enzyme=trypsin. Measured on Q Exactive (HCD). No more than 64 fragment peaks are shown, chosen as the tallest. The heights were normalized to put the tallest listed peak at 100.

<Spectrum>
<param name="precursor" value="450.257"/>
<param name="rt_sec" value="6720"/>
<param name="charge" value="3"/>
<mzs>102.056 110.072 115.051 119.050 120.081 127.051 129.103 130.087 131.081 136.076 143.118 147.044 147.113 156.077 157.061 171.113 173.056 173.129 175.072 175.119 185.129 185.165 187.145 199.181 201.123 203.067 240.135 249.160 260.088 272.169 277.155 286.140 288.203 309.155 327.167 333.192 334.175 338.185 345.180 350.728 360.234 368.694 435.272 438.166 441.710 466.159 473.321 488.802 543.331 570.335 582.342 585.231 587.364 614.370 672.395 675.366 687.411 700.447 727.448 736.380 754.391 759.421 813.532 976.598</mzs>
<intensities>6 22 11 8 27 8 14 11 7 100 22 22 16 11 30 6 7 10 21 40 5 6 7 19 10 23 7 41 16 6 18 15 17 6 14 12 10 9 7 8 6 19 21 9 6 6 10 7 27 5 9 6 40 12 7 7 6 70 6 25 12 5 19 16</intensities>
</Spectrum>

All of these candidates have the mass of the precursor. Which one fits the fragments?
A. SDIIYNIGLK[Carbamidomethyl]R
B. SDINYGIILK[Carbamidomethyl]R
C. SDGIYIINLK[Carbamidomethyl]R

Candidate C. Matched b and y ion counts: 4 for A, 4 for B and 11 for C.

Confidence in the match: 90%
Matched peaks: 136.076 immonium Y | 175.072 a2 | 175.119 y1 | 203.067 b2 | 260.088 b3 | 286.140 int. DGI | 334.175 int. GIY | 350.728 y5^2 | 360.234 y2 | 473.321 y3 | 488.802 y7^2 | 570.335 y4-NH3 | 587.364 y4 | 700.447 y5 | 813.532 y6 | 976.598 y7